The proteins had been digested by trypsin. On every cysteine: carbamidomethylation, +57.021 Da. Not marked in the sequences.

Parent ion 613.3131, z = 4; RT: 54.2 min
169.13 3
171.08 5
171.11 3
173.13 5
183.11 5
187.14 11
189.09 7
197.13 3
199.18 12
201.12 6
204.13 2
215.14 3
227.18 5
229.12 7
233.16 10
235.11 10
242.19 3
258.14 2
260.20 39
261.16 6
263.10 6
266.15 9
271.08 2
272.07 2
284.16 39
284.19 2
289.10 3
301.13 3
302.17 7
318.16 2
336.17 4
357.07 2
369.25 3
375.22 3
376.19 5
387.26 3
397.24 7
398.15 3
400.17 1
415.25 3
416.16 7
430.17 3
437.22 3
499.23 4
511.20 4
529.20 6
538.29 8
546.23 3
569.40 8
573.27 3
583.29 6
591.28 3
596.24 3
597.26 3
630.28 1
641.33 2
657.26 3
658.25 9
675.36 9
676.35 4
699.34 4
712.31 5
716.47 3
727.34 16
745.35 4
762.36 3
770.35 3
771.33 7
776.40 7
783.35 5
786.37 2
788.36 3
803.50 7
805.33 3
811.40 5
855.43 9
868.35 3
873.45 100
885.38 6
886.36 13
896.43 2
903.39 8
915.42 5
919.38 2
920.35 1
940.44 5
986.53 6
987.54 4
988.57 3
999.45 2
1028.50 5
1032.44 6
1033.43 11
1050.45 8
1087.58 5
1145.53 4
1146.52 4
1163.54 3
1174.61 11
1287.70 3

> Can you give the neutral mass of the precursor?
A neutral mass of 2449.223 Da follows from (m/z − 1.00728) × 4.

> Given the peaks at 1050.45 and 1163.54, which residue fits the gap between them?
It works out to 113.09, which fits leucine or isoleucine (L/I) (residue mass 113.08).

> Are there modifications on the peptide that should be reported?
Negative.

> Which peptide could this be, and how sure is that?
QCKEELDFIISTIPTHYDLK
Estimated confidence: near certain, 99%

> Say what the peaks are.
[(171.08, "internal-ST-H2O"), (173.13, "internal-IS-CO"), (183.11, "internal-IS-H2O"), (187.14, "internal-TI-CO"), (189.09, "internal-ST"), (197.13, "internal-TI-H2O"), (199.18, "internal-II-CO"), (201.12, "internal-IS"), (215.14, "internal-TI"), (227.18, "internal-II"), (229.12, "internal-LD"), (233.16, "internal-FI-CO"), (235.11, "internal-DF-CO"), (242.19, "y2-H2O"), (258.14, "internal-KE"), (260.20, "y2"), (261.16, "internal-FI"), (263.10, "internal-DF"), (271.08, "b2-H2O"), (272.07, "b2-NH3"), (284.16, "internal-IST-H2O"), (289.10, "b2"), (301.13, "internal-HY"), (302.17, "internal-IST"), (318.16, "internal-PTH-H2O"), (336.17, "internal-PTH"), (375.22, "y3"), (376.19, "internal-LDF"), (400.17, "b3-NH3"), (415.25, "internal-IIST"), (416.16, "internal-HYD"), (437.22, "y7++"), (499.23, "internal-PTHY"), (529.20, "b4-NH3"), (538.29, "y4"), (546.23, "b4"), (573.27, "b9-H2O++"), (657.26, "b5-H2O"), (658.25, "b5-NH3"), (727.34, "internal-PTHYDL"), (770.35, "b6-H2O"), (771.33, "b6-NH3"), (776.40, "y6"), (788.36, "b6"), (855.43, "y7-H2O"), (873.45, "y7"), (885.38, "b7-H2O"), (886.36, "b7-NH3"), (903.39, "b7"), (986.53, "y8"), (987.54, "y8 13C"), (1032.44, "b8-H2O"), (1033.43, "b8-NH3"), (1050.45, "b8"), (1087.58, "y9"), (1145.53, "b9-H2O"), (1146.52, "b9-NH3"), (1163.54, "b9"), (1174.61, "y10"), (1287.70, "y11")]

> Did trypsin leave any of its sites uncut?
It contains 1, located after K3.

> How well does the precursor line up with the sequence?
The error is +1.4 ppm, given a calculated m/z of 613.3123.

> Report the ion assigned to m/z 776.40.
The identity of the m/z 776.40 peak is y6: the last 6 residues (THYDLK), charge 1+.